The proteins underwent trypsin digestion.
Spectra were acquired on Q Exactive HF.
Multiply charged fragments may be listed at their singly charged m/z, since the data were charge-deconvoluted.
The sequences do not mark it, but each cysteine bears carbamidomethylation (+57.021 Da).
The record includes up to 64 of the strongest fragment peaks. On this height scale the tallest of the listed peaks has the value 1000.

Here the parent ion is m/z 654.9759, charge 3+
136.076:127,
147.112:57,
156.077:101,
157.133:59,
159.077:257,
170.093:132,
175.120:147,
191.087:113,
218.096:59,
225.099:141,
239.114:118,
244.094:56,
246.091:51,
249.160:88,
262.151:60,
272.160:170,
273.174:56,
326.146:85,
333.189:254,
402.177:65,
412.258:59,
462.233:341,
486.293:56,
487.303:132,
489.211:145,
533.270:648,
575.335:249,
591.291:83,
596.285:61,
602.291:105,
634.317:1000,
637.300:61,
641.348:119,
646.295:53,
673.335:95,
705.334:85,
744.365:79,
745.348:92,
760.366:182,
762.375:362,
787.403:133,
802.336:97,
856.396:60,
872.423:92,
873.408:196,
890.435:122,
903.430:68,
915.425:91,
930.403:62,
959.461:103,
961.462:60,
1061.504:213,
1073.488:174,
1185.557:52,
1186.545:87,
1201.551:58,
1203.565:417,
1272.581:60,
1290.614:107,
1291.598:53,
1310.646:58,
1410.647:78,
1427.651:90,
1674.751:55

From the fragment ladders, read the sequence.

The precursor at m/z 654.9759 with charge 3+ has a neutral mass of 1961.906 Da.

Reading the y ions from the C-terminus, with water plus a proton (19.018) as the start:
y1 175.120: +156.102 = R
y2 262.151: +87.031 = S
y3 333.189: +71.038 = A
y4 462.233: +129.044 = E
y5 533.270: +71.037 = A
y6 634.317: +101.047 = T
y7 762.375: +128.058 = Q
y8 890.435: +128.060 = Q
y(n) 1203.565: +313.130 = a gap of unknown composition
y(n) 1427.651: +224.086 = a gap, perhaps H + S
Intact peptide (MH+) less the final y ion: 535.26 = a gap of unknown composition

The b ladder begins at 1.007 (a proton) and is read from the N-terminus:
b2 159.077: +158.070 = a gap, perhaps A + S, or G + T
b3 272.160: +113.083 = L/I
b(n) 673.335: +401.175 = a gap of unknown composition
b(n) 760.366: +87.031 = S
b(n) 1073.488: +313.122 = a gap of unknown composition
b(n) 1201.551: +128.063 = Q

The complement of y 1427.651 lies 264.11 from b 272.160: a gap, perhaps T + Y
The complement of y 1427.651 lies 137.07 from b 673.335: H

These singly charged ions give only part of the sequence: [158.070 Da]L[264.11 Da]HS[313.122 Da]QQTAEASR. Leu and Ile weigh the same, so both are written L.

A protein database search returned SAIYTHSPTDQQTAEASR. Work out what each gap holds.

158.070: SA, 158.069 by calculation
264.11: YT, 264.111 by calculation
313.122: PTD, 313.127 by calculation
Calculated mass 1961.908 Da; observed 1961.906 Da.

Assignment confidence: 0.99
Fragment matches:
136.076,immonium Y
159.077,b2+
175.120,y1+
225.099,internal HS
239.114,internal TH
244.094,internal DQ
262.151,y2+
272.160,b3+
326.146,internal THS
333.189,y3+
402.177,internal YTH
462.233,y4+
489.211,internal YTHS
533.270,y5+
602.291,y11++
634.317,y6+
673.335,b6+
705.334,y13-H2O++
744.365,y7-H2O+
745.348,y7-NH3+
760.366,b7+
762.375,y7+
872.423,y8-H2O+
873.408,y8-NH3+
890.435,y8+
1073.488,b10+
1185.557,y11-H2O+
1186.545,y11-NH3+
1201.551,b11+
1203.565,y11+
1272.581,y12-H2O+
1427.651,y13+
1674.751,y15-NH3+